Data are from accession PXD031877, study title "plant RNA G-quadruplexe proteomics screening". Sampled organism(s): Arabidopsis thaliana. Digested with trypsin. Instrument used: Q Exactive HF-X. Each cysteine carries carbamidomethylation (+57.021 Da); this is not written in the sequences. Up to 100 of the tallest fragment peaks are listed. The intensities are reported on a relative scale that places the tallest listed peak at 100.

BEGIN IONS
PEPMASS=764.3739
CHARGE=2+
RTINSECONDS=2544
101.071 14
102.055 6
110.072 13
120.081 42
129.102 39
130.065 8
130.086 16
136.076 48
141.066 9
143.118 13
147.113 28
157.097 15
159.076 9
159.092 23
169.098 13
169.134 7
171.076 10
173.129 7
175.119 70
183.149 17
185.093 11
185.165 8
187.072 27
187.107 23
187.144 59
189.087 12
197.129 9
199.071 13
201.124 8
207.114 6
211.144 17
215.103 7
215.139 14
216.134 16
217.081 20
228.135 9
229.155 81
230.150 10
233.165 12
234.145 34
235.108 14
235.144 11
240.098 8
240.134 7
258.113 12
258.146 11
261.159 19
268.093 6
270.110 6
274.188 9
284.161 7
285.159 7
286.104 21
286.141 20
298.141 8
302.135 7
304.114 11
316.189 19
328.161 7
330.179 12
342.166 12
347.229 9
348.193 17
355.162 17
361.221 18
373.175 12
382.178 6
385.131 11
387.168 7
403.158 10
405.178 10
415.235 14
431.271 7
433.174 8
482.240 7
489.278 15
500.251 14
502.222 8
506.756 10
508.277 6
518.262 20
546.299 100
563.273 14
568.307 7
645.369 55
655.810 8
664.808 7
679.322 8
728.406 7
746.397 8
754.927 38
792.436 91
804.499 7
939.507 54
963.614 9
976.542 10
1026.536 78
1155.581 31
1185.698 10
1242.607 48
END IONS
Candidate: ADVSESFFVGQSVR, firm
Modifications: none; Formula: C67H102N18O23; Calculated mass: 1526.7365 Da; Bond coverage: 12 of 13; Observed mass: 1526.733 Da; Residues the ladder does not order: A1-D2
Fragment ions: 546.299: y5, 792.436: y7, 1026.536: y9, 175.119: y1, 645.369: y6, 939.507: y8, 1242.607: y11, 120.081: immonium F, 1155.581: y10, 187.072: b2, 286.104: int. SES-H2O, 286.141: b3, 361.221: y3, 355.162: b4-H2O, 489.278: y4, 101.071: immonium Q, 373.175: b4, 258.146: a3, 304.114: int. SES, 159.076: a2, 274.188: y2, 502.222: b5, 302.135: int. DVS, 285.159: int. VGQ, 102.055: immonium E, 382.178: int. SFF